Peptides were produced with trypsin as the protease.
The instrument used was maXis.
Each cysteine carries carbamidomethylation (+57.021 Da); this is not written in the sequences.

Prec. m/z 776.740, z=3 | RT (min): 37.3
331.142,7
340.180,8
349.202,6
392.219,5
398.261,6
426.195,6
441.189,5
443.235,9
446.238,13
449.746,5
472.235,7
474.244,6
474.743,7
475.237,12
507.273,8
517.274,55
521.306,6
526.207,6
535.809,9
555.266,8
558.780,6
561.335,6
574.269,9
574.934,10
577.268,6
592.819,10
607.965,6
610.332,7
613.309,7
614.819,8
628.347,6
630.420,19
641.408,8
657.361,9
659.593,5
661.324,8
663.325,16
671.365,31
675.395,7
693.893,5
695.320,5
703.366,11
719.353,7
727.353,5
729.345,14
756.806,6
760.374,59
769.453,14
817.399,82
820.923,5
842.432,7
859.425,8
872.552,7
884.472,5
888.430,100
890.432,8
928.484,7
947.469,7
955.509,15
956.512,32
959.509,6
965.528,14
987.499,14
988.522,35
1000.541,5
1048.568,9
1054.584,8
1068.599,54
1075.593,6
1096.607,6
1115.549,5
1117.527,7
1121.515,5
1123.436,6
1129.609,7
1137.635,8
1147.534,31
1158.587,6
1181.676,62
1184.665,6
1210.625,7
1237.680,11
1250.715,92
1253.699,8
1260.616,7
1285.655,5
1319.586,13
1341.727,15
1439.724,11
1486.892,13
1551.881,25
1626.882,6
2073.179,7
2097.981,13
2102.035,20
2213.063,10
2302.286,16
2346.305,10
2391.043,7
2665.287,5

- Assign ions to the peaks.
    446.238 y5
  517.274 y6 +A
  703.366 y7 +W
  760.374 y8 +G
  817.399 y9 +G
  888.430 y10 +A
  987.499 y11 +V
  1147.534 y12 +C
  574.269 y12 2+
  1260.616 y13 +L
  2102.035 y21
  769.453 b7
  884.472 b8 +D
  955.509 b9 +A
  1068.599 b10 +I
  1181.676 b11 +L
  1341.727 b12 +C
  671.365 b12 2+
  820.923 y17-H2O 2+
  331.142 internal CVA

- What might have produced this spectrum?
  LLGEEKVDAILCVAGGWAGGNAK (0.99)